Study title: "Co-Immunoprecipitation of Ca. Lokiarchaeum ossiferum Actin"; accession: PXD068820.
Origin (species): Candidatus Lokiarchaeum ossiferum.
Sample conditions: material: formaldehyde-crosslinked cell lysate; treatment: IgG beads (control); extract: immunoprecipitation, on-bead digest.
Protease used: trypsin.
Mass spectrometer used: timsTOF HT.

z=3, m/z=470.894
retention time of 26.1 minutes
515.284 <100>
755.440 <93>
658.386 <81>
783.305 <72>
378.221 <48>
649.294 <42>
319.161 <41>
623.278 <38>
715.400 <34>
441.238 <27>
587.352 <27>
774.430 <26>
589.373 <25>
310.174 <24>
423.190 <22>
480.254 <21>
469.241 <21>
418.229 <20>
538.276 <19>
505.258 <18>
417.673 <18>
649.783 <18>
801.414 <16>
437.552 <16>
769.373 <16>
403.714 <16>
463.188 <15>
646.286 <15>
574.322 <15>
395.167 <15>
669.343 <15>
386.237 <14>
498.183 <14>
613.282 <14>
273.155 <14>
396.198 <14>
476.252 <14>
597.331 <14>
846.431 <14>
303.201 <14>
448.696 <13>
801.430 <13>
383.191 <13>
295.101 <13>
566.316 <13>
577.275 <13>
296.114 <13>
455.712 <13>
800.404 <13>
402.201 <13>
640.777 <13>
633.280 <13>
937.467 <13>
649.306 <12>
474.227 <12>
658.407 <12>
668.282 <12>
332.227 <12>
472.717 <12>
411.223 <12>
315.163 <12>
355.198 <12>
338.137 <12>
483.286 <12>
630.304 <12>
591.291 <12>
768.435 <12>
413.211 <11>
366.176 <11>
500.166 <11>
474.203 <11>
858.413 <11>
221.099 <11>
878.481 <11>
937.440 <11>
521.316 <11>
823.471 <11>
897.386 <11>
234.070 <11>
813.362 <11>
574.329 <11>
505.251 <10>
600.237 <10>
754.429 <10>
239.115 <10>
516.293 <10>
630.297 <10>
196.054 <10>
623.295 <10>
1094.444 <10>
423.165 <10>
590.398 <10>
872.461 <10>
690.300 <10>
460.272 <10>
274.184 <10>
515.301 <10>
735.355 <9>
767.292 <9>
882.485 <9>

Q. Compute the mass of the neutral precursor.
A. 1409.660 Da; that is (m/z − 1.00728) times 3.

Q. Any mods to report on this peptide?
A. Yes, namely carbamidomethylation on C2 and deamidation on N11.

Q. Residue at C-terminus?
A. Lysine, i.e. K.

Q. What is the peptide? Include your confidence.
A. IC(cam)AEHGIDPVN(deam)GK
Conf.: highly likely

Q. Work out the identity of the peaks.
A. 515.284 y(5); 649.294 y(12)++; 319.161 y(3); 469.241 y(9)++; 418.229 y(4); 613.282 y(6)-NH3; 448.696 b(8)++; 800.404 y(8); 640.777 y(12)-NH3++; 937.467 y(9); 668.282 b(6); 630.304 y(6); 474.203 b(4)